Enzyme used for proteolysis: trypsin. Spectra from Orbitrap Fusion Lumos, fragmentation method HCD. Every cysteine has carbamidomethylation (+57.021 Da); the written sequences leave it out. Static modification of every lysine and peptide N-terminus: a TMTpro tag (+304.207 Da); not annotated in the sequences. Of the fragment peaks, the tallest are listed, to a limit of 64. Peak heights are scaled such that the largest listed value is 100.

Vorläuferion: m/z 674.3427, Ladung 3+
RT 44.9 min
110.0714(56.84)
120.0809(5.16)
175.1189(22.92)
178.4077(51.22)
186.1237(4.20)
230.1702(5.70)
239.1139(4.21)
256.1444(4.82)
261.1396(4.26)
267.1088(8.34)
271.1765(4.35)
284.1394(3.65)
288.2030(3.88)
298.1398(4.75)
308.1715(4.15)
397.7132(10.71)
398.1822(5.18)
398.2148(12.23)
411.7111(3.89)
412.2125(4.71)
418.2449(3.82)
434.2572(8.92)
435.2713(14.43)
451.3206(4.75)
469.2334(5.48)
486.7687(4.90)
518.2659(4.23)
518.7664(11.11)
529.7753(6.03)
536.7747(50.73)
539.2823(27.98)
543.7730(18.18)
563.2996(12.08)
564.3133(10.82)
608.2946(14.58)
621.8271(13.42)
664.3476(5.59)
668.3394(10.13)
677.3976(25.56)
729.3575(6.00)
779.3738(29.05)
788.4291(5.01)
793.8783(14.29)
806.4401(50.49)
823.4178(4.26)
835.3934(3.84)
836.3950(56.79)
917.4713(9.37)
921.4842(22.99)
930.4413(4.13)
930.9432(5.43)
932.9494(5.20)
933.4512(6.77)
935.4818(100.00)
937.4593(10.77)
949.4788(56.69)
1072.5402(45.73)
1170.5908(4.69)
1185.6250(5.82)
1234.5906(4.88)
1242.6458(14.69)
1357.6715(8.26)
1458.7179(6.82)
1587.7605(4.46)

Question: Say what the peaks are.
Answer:
mz,ion
935.48,y(7)
110.07,Imm-H
836.40,b(5)
949.48,b(6)
536.77,y(8)^2
806.44,y(6)
1072.54,y(8)
779.37,b(4)
677.40,y(5)
921.48,a(6)
175.12,y(1)
543.77,b(7)^2
1242.65,y(10)
608.29,b(8)^2
435.27,y(3)
793.88,b(11)^2
621.83,y(10)^2
563.30,b(2)
564.31,y(4)
668.34,parent-H2O^3
917.47,y(7)-H2O
434.26,b(1)
267.11,internal HE
1357.67,y(11)
1458.72,y(12)
729.36,b(10)^2
1185.63,y(9)
664.35,b(3)
120.08,Imm-F
788.43,y(6)-H2O
1587.76,y(13)
271.18,y(2)-NH3
239.11,internal HE-CO
308.17,internal GLH
288.20,y(2)
418.24,y(3)-NH3

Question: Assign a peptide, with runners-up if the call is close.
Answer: EETDGLHEELEFIR
Confidence in the match: 0.99

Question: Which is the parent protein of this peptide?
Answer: Microtubule-actin cross-linking factor 1, isoforms 6/7 (MACF1, O94854), residues 2179 to 2192.